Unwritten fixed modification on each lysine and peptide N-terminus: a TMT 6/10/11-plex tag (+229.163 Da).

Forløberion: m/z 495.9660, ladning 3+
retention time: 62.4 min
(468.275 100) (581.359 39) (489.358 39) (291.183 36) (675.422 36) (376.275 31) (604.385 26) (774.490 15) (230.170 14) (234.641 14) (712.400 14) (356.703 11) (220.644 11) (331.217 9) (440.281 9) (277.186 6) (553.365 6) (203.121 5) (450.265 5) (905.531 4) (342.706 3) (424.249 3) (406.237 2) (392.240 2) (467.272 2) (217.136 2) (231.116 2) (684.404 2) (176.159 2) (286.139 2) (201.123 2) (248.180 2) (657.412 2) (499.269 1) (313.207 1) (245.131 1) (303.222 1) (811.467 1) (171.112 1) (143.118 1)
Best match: THLMVADLK (0.99)
Modifications: only the fixed ones | Chemical formula: C61[13C]8H118N14[15N]2O17S | Bond coverage: 8 of 8 | Protein match: LD23155p (Rbpn-5, Q9W2M0) | Position in protein: 80-88 | Organism: Drosophila melanogaster | Neutral mass: 1484.876 Da | Residues the ladder does not order: none
Identified fragments:
376.275: y1
489.358: y2
604.385: y3
675.422: y4
774.490: y5
905.531: y6
331.217: b1
468.275: b2
234.641: b2++
581.359: b3
291.183: b3++
712.400: b4
356.703: b4++
811.467: b5
406.237: b5++
499.269: b7++
657.412: y4-H2O
450.265: b2-H2O
303.222: a1
440.281: a2
553.365: a3
684.404: a4
143.118: internal-VA-CO
171.112: internal-VA
203.121: internal-MV-CO
217.136: internal-LM-CO
231.116: internal-MV
245.131: internal-LM
286.139: internal-VAD
230.170: tag ion

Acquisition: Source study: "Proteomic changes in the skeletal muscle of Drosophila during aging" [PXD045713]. Organism(s): Drosophila melanogaster. Proteolysis was carried out with trypsin. Instrument: Orbitrap Fusion; fragmentation: HCD.